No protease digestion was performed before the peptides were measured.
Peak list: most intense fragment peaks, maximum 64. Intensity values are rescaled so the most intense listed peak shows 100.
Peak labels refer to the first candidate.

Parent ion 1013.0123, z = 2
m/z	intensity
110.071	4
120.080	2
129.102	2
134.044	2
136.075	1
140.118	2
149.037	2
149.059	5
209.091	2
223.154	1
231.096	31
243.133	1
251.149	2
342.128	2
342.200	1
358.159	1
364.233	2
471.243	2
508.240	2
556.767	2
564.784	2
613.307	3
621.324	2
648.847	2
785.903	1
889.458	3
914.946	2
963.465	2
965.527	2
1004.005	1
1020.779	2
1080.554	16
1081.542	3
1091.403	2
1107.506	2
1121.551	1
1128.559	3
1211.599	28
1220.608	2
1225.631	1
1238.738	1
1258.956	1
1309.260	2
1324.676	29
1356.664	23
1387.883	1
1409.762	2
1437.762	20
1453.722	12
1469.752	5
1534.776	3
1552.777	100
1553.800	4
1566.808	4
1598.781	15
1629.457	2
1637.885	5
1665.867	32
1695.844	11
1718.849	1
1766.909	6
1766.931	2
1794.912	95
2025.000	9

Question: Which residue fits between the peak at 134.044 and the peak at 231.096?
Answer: Observed 97.052, residue mass 97.053, matched to proline (P).

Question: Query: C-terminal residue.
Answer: Aspartate (D)

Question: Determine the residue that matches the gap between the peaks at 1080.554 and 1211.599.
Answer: Between the peaks lies a gap of 131.045, matching methionine (M), for which the residue mass is 131.040.

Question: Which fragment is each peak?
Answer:
  110.071 imm H
  134.044 y1+
  136.075 imm Y
  231.096 y2+
  243.133 int. LE
  342.128 y3-H2O+
  342.200 int. ILD
  358.159 int. DLE
  471.243 int. LDLE
  914.946 y15++
  963.465 y16++
  965.527 b8+
  1004.005 p-H2O++
  1080.554 b9+
  1211.599 b10+
  1324.676 b11+
  1409.762 a12+
  1437.762 b12+
  1534.776 b13-H2O+
  1552.777 b13+
  1637.885 a14+
  1665.867 b14+
  1766.909 a15+
  1794.912 b15+
  2025.000 p+

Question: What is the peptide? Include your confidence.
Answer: VPHYRQALDMILDLEPD
Posterior probability: 99%

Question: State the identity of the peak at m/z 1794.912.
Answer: For m/z 1794.912, the assignment is b15+: the first 15 residues (VPHYRQALDMILDLE), charge 1+.

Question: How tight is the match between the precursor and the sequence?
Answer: We calculate m/z 1013.0091, so the error is +3.1 ppm.

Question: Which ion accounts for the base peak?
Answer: m/z 1552.777 is b13+: the first 13 residues (VPHYRQALDMILD), charge 1+.

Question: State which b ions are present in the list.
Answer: b8, b9, b10, b11, b12, b13, b14 and b15.